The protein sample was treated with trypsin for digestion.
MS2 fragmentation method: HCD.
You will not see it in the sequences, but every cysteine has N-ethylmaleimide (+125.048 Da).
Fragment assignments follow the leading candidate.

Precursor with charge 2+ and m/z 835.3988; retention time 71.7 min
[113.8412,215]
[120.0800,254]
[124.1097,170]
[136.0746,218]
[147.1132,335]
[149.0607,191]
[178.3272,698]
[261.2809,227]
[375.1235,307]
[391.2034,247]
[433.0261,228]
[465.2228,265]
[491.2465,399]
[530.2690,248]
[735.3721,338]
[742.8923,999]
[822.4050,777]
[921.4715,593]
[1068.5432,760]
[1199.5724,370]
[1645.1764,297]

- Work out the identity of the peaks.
  147.1132 is y1 +K | 491.2465 is y4 +SEQ | 735.3721 is y6 +MI | 822.4050 is y7 +S | 921.4715 is y8 +V | 1068.5432 is y9 +F | 1199.5724 is y10 +M | 120.0800 is imm. F

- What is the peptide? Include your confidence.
  LNNEMFVSMISEQK (99%)